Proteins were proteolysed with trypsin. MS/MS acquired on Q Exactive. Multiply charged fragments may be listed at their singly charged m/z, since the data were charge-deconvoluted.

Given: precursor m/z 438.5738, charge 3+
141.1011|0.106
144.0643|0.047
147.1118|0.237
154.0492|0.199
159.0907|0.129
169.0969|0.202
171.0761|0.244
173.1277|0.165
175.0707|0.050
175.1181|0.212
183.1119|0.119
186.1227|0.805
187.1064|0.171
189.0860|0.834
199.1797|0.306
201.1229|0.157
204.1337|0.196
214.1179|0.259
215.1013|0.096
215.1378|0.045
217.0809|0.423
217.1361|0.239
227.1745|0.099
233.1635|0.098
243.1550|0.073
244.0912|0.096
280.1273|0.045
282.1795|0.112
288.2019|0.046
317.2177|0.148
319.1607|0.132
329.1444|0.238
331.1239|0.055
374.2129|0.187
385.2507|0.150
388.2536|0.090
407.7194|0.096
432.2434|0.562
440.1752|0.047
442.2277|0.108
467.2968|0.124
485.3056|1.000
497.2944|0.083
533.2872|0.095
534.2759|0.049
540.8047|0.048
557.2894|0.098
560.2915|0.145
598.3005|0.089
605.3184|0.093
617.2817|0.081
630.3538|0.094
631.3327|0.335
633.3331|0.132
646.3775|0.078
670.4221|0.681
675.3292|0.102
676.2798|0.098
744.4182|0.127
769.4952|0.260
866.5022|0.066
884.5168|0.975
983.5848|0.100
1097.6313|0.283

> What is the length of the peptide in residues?
13 residues in total.

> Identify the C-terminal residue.
Lysine, i.e. K.

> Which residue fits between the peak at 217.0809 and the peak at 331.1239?
That is a gap of 114.0430, so it matches asparagine (N) (residue mass 114.0429).

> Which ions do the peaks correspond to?
147.1118 y1 | 204.1337 y2 | 317.2177 y3 | 388.2536 y4 | 485.3056 y5 | 243.1550 y5^2 | 670.4221 y7 | 769.4952 y8 | 385.2507 y8^2 | 884.5168 y9 | 983.5848 y10 | 1097.6313 y11 | 217.0809 b2 | 331.1239 b3 | 186.1227 y2-H2O | 187.1064 y2-NH3 | 866.5022 y9-H2O | 540.8047 y11-NH3^2 | 189.0860 a2 | 141.1011 int(PA-CO) | 169.0969 int(PA) | 214.1179 int(NV) | 215.1013 int(VD) | 244.0912 int(EN) | 282.1795 int(PAL) | 329.1444 int(NVD)

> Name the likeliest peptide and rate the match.
SENVDVGKPALGK
Match confidence: confident, 99%